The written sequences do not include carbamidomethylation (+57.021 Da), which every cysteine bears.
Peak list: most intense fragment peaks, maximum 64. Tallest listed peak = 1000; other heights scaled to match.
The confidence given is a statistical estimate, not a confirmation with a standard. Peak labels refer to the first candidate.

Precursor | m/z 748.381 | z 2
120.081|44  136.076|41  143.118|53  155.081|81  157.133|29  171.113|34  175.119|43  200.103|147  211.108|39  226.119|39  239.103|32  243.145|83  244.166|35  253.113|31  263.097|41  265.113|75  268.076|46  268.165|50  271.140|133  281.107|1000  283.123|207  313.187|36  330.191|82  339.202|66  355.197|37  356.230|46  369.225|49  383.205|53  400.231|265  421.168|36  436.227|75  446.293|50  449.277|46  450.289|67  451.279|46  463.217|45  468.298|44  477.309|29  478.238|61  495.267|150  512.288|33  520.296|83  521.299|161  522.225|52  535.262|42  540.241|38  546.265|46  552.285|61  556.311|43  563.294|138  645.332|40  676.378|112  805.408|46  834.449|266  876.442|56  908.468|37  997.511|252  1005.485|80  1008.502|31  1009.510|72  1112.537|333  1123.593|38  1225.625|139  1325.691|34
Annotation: 136.076: Y immonium, 175.119: y(1)+, 200.103: b(3)+, 226.119: int(PAG), 243.145: a(4)+, 271.140: b(4)+, 313.187: int(GAAL), 383.205: y(4)-NH3+, 400.231: y(4)+, 463.217: int(ALDY), 546.265: y(5)-NH3+, 563.294: y(5)+, 676.378: y(6)+, 834.449: y(8)+, 997.511: y(9)+, 1112.537: y(10)+, 1225.625: y(11)+
Peptide call: AGAALDYSALYPAGR
Conf.: 99%
Monoisotopic mass: 1494.7467 Da
Bond coverage: 9 of 14
Species: Mycobacterium tuberculosis

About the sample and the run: Organism of origin: Mycobacterium tuberculosis H37Rv. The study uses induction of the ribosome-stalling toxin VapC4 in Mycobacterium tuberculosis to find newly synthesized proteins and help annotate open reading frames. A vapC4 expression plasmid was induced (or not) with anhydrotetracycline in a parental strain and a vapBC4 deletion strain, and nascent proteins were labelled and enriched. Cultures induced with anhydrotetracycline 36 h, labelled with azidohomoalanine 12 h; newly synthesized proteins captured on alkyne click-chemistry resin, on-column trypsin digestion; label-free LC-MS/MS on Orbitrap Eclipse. Digestion protease: trypsin. Recorded on Orbitrap Eclipse.